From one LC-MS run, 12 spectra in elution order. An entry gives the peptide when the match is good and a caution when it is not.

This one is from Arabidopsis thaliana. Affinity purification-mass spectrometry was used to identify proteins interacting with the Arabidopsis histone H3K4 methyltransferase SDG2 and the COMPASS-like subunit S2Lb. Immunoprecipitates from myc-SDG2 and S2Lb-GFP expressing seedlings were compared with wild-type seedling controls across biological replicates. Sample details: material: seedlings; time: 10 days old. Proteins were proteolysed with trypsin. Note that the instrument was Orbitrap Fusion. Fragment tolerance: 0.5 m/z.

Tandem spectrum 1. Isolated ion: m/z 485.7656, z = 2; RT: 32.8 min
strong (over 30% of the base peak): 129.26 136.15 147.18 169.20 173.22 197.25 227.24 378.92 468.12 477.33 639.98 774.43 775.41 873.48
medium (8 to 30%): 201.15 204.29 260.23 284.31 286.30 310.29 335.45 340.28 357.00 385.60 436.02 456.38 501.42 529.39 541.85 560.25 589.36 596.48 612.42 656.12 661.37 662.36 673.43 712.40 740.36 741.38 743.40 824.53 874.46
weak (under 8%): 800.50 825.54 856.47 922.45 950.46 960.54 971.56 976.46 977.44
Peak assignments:
129.26	y1-H2O
136.15	imm. Y
147.18	y1
169.20	a2
197.25	b2
310.29	b3 or y2
560.25	y4
661.37	y5 or b6
774.43	y6
775.41	y6 isotope
824.53	b7
825.54	b7 isotope
856.47	y7-NH3
873.48	y7
874.46	y7 isotope
Hits: {"PVLTSYYK": "99%"}
Mods: none; Theoretical neutral mass: 969.5171 Da; Matched intensity: 45%; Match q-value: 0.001; Measured neutral mass: 969.517 Da

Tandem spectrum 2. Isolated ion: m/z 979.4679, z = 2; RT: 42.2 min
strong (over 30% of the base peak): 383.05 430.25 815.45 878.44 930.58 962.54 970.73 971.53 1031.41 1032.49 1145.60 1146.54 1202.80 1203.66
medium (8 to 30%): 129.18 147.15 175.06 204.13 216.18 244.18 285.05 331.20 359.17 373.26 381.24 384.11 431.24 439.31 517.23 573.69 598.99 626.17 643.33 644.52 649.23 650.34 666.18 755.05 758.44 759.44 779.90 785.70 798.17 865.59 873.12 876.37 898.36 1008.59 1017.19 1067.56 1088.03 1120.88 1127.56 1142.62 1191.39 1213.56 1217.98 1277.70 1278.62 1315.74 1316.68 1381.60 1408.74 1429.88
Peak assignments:
175.06	y1
373.26	y3
430.25	y4
431.24	y4 isotope
643.33	b6
758.44	y8
815.45	y9
865.59	y18++
930.58	y10
970.73	parent-H2O++
1031.41	y11
1032.49	y11 isotope
1127.56	y12-H2O
1145.60	y12
1146.54	y12 isotope
1315.74	y14
1316.68	y14 isotope
1429.88	y15
Hits: {"LDENGNGLNTN[Deamidated]GGGTIGPTR": "98%"}
Mods: deamidation on N11; Theoretical neutral mass: 1956.9137 Da; Matched intensity: 41%; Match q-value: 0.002; Measured neutral mass: 1956.921 Da

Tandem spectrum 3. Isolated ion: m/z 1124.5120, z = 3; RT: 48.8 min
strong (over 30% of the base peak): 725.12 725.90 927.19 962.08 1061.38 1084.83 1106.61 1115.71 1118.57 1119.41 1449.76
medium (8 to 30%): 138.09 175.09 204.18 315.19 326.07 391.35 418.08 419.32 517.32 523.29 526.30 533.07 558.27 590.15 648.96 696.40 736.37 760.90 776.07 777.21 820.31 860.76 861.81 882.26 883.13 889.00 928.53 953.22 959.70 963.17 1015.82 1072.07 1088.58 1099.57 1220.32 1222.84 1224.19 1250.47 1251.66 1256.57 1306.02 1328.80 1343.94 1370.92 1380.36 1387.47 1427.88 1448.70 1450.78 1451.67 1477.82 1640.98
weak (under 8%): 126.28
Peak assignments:
175.09	y1
315.19	b3
418.08	y4
517.32	y5
533.07	b11++
558.27	b6
725.12	y14++
776.07	y7
882.26	b16++
927.19	b10
1072.07	y20++
1250.47	y12
1328.80	y24++
1448.70	y14
1449.76	y14 isotope
1477.82	y28++
Hits: {"KDATAAGVNVHYYEDESAPTGTC[Carbamidomethyl]GVC[Carbamidomethyl]VVGGER via the M+2 peak": "70%", "KDATAAGVN[Deamidated]VHYYEDESAPTGTC[Carbamidomethyl]GVC[Carbamidomethyl]VVGGER via the M+1 peak": "20%"}
Measured neutral mass: 3370.514 Da (M+2 peak)

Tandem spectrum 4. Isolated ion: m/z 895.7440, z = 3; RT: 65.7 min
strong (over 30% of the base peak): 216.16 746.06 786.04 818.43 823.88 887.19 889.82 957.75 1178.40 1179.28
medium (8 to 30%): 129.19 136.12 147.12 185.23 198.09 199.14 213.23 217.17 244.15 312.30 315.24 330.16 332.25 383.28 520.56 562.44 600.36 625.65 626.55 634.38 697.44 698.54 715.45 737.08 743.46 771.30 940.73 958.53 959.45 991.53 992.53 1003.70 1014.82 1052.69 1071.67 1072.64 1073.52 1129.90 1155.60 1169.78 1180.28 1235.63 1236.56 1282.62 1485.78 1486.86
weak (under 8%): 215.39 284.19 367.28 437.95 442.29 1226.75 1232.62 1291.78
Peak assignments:
129.19	y1-H2O
136.12	imm. Y
147.12	y1
198.09	b2-H2O
216.16	b2
244.15	y2-NH3
312.30	b3-H2O
330.16	b3
697.44	y6-H2O
715.45	y6
771.30	b7
786.04	y20+++
823.88	y21+++
889.82	parent-H2O+++
957.75	y16++
1014.82	y17++
1129.90	y19++
1155.60	b11
1178.40	y20++
Hits: {"NTNPDDNPSVTFNYFKDPEDLNK via the M+1 peak": "85%", "NTNPDDNPSVTFN[Deamidated]YFKDPEDLNK": "10%"}
Mods: none; Theoretical neutral mass: 2683.2038 Da; Matched intensity: 41%; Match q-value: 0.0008; Measured neutral mass: 2684.210 Da (M+1 peak)

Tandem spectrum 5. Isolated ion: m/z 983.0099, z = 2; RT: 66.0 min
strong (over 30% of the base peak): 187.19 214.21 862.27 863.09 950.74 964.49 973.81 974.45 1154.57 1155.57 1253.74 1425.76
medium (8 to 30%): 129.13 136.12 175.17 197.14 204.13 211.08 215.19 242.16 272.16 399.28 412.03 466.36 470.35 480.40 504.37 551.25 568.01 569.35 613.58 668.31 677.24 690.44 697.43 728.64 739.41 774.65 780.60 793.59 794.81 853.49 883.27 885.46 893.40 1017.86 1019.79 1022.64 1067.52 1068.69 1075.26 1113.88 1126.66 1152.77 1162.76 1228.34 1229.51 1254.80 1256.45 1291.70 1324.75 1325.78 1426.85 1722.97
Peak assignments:
136.12	imm. Y
175.17	y1
214.21	a2
242.16	b2
466.36	y3
668.31	y5
739.41	y6
793.59	b8-NH3
862.27	y17++
973.81	parent-H2O++
974.45	parent-NH3++
1067.52	y10
1068.69	y10 isotope
1154.57	y11
1155.57	y11 isotope
1253.74	y12
1254.80	y12 isotope
1324.75	y13
1325.78	y13 isotope
1425.76	y14
1426.85	y14 isotope
1722.97	y17
Hits: {"QIPSITAVSSGAIASDYQR via the M+1 peak": "99%"}
Mods: none; Theoretical neutral mass: 1963.0011 Da; Matched intensity: 47%; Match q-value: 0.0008; Measured neutral mass: 1964.005 Da (M+1 peak)

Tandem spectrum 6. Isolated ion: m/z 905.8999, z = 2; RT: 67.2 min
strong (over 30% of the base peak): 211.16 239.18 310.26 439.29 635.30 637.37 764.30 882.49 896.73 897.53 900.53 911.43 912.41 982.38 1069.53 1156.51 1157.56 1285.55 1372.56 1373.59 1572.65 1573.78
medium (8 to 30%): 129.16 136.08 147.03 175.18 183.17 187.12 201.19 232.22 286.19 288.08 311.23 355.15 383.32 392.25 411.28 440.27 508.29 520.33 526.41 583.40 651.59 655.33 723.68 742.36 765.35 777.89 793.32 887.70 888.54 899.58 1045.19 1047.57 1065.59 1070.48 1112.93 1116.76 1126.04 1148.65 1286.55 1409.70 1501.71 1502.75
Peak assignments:
175.18	y1
211.16	a2
232.22	y2
239.18	b2
310.26	b3
392.25	y3
411.28	a4
439.29	b4
440.27	b4 isotope
508.29	b5-H2O
520.33	y4
526.41	b5
635.30	y5
637.37	b6-H2O
655.33	b6
742.36	b7
764.30	y6
765.35	y6 isotope
777.89	y14-H2O++
882.49	b9-H2O
896.73	parent-H2O++
900.53	b9
911.43	y7
912.41	y7 isotope
982.38	y8
1047.57	b10
1069.53	y9
1070.48	y9 isotope
1156.51	y10
1157.56	y10 isotope
1285.55	y11
1286.55	y11 isotope
1372.56	y12
1373.59	y12 isotope
1501.71	y13
1502.75	y13 isotope
1572.65	y14
1573.78	y14 isotope
Hits: {"[Delta:H(2)C(2)]-VLAESESSAFEDQC[Carbamidomethyl]GR": "85%"}
Mods: an acetaldehyde adduct on the N-terminus and carbamidomethylation on C14; Theoretical neutral mass: 1809.7839 Da; Matched intensity: 76%; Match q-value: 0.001; Measured neutral mass: 1809.785 Da

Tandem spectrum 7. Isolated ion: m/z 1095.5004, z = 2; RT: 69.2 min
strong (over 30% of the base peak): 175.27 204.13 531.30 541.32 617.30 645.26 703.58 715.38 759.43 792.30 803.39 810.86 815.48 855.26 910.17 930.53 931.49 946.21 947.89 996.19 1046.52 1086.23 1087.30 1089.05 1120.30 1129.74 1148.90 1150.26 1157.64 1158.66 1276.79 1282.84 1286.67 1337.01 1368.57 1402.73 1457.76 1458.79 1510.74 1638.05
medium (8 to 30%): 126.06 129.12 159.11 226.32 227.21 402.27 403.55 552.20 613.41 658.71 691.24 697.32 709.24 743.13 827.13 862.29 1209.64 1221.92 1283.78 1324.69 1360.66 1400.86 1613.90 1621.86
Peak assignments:
175.27	y1
402.27	y3
531.30	y4
541.32	a5
552.20	b5-NH3
645.26	y5
715.38	b6-NH3
810.86	y14++
815.48	y7
930.53	y8
1086.23	parent-H2O++
1157.64	y10
1286.67	y11
1400.86	y12
1457.76	y13
1458.79	y13 isotope
Hits: {"GNSYFYGNENIDGLNELNR via the M+1 peak": "99%"}
Mods: none; Theoretical neutral mass: 2187.9821 Da; Matched intensity: 31%; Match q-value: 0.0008; Measured neutral mass: 2188.986 Da (M+1 peak)

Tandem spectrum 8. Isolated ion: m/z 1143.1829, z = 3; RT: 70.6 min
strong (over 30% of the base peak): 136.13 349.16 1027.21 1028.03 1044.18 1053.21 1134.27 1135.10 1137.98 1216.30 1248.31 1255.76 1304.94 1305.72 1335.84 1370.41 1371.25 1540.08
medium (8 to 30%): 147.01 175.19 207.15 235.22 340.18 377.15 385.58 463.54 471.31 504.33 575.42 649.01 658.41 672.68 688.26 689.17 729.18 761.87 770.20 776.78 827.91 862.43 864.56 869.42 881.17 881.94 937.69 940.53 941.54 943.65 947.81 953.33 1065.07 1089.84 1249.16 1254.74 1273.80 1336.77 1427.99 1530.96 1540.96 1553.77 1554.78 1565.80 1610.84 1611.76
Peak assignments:
136.13	imm. Y
175.19	y1
207.15	a2
235.22	b2
349.16	b3
385.58	y7++
575.42	b5
688.26	b6
689.17	b6 isotope
770.20	y7
869.42	y8
940.53	y9
1027.21	y29+++
1053.21	y21++
1065.07	y30+++
1248.31	y24++
1304.94	y25++
1370.41	y26++
1540.08	y29++
Hits: {"YANPEIMIM[Oxidation]ENGYGEELGASDSVAVGTADHNR via the M+1 peak": "70%", "YANPEIMIM[Oxidation]EN[Deamidated]GYGEELGASDSVAVGTADHNR": "15%", "YANPEIM[Oxidation]IMENGYGEELGASDSVAVGTADHNR via the M+1 peak": "5%"}
Measured neutral mass: 3426.527 Da (M+1 peak)

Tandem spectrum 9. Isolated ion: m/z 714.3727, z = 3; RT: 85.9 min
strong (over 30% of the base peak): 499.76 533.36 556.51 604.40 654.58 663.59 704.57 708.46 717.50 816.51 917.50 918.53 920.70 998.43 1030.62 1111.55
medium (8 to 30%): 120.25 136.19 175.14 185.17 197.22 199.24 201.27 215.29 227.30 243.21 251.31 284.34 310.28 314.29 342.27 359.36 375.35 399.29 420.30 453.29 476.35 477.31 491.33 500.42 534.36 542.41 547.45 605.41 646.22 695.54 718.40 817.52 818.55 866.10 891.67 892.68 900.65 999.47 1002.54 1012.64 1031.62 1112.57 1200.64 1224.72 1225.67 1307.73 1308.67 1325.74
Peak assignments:
120.25	imm. F
175.14	y1
227.30	b4++
251.31	b2
310.28	a3
359.36	y7++
375.35	y3
453.29	b4
476.35	y4
499.76	b9++
533.36	y5
534.36	y5 isotope
547.45	b10-H2O++
556.51	b10++
604.40	y6
605.41	y6 isotope
654.58	b12-H2O++
663.59	b12++
708.46	parent-H2O+++
717.50	y7
718.40	y7 isotope
816.51	y8
917.50	y9
918.53	y9 isotope
998.43	b9
999.47	b9 isotope
1002.54	y19++
1012.64	y10-H2O
1030.62	y10
1031.62	y10 isotope
1111.55	b10
1112.57	b10 isotope
1224.72	b11
1225.67	b11 isotope
1308.67	b12-NH3
1325.74	b12
Hits: {"HLSDP[Oxidation]FGNNLLTVIAGTAER": "70%"}
Measured neutral mass: 2140.096 Da

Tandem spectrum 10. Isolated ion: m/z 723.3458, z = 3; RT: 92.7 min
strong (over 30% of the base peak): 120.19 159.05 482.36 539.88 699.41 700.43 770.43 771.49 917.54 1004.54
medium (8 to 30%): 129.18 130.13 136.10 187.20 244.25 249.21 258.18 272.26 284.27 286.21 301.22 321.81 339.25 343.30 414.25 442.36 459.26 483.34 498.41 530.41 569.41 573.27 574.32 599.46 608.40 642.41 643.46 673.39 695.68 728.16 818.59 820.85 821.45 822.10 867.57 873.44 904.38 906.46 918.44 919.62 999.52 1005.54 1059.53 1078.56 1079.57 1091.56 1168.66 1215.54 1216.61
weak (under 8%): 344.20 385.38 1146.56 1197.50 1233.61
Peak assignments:
120.19	imm. F
159.05	imm. W
258.18	a2
272.26	y2
286.21	b2
321.81	y5++
343.30	b3
385.38	y3
414.25	a4
442.36	b4
459.26	y8++
482.36	y4
483.34	y4 isotope
642.41	y5
699.41	y6
700.43	y6 isotope
770.43	y7
771.49	y7 isotope
873.44	b8
917.54	y8
918.44	y8 isotope
1004.54	y9
1005.54	y9 isotope
1091.56	y10
Hits: {"VWGVMGDQW[Oxidation]SSFAGC[Carbamidomethyl]PLPR via the M+2 peak": "80%", "VWGVM[Oxidation]GDQWSSFAGC[Carbamidomethyl]PLPR via the M+2 peak": "10%"}
Measured neutral mass: 2167.016 Da (M+2 peak)

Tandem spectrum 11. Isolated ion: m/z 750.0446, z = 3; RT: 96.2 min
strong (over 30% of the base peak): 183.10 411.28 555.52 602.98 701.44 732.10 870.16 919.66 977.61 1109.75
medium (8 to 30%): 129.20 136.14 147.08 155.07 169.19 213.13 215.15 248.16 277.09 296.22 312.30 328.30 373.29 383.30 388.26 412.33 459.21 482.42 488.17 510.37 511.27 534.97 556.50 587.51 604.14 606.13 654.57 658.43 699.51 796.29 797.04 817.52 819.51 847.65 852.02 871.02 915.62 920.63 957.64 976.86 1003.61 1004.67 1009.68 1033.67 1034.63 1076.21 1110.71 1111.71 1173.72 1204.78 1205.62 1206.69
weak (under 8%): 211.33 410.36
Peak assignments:
129.20	y1-H2O
147.08	y1
155.07	a2
183.10	b2
248.16	y2
296.22	b3
383.30	a4
411.28	b4
412.33	b4 isotope
510.37	b5
602.98	y11++
658.43	y12-H2O++
701.44	y7
732.10	y13++
796.29	y14++
870.16	y15++
915.62	b8
919.66	y16++
1033.67	y18++
1204.78	y11
1205.62	y11 isotope
Hits: {"[Delta:H(2)C(2)]-VGLDVFEEEPFMKPGLADTK": "85%"}
Mods: an acetaldehyde adduct on the N-terminus; Theoretical neutral mass: 2247.1133 Da; Matched intensity: 49%; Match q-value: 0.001; Measured neutral mass: 2247.112 Da

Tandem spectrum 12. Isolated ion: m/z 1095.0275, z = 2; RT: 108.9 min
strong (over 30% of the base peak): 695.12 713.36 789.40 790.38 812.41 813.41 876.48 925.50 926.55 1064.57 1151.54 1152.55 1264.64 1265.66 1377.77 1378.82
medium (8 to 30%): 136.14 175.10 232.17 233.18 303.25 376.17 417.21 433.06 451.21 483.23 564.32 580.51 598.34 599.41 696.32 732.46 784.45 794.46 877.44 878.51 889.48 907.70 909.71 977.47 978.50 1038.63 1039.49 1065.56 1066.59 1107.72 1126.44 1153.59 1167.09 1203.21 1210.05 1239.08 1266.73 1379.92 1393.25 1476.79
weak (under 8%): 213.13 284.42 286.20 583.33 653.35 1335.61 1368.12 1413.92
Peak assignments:
136.14	imm. Y
175.10	y1
213.13	b2-H2O
232.17	y2
286.20	y3-NH3
303.25	y3
376.17	b3-H2O
417.21	y4
451.21	b4
564.32	y5
598.34	b5
713.36	b6
732.46	y7
784.45	a7
789.40	y8
790.38	y8 isotope
794.46	b7-H2O
812.41	b7
813.41	b7 isotope
876.48	y9
877.44	y9 isotope
889.48	y18-H2O++
925.50	b8
926.55	b8 isotope
977.47	y10
978.50	y10 isotope
1038.63	b9
1064.57	y11
1065.56	y11 isotope
1151.54	y12
1152.55	y12 isotope
1264.64	y13
1265.66	y13 isotope
1377.77	y14
1378.82	y14 isotope
1476.79	y15
Hits: {"[Acetyl]-TSYGFDVLLSSTSGPAFNAGR": "50%"}
Measured neutral mass: 2188.040 Da